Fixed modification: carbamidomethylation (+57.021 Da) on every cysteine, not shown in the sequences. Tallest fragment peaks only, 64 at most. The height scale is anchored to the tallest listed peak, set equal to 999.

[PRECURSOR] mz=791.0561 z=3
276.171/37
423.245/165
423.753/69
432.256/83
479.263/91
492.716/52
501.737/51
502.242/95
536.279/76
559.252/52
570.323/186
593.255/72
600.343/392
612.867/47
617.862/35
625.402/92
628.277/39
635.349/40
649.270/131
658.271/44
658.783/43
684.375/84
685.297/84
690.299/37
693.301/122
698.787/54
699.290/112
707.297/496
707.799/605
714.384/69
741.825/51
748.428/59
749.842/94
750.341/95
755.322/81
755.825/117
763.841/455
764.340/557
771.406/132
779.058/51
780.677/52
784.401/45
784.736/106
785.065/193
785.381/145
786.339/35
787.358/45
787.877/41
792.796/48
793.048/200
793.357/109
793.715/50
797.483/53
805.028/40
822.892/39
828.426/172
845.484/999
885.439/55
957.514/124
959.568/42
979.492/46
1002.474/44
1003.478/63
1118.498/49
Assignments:
536.279	y4
635.349	y5
748.428	y6
845.484	y7
423.245	y7^2+
492.716	b8^2+
593.255	b10^2+
707.297	b12^2+
763.841	b13^2+
698.787	b12-17^2+
755.322	b13-17^2+
785.381	parent-17^3+
707.799	b12^2+ isotope
755.825	b13-17^2+ isotope
764.340	b13^2+ isotope
Best candidate: DTAHFHQFSNNNIPLVFVDR 90%
Mods: none
Elemental formula: C107H155N31O31
Error: -1.7 ppm
Explained intensity: 49%

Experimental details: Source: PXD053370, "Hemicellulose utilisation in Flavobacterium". The sample analysed here came from Flavobacterium sp. F52. The proteins were cleaved with trypsin. The spectra were recorded on Orbitrap Fusion.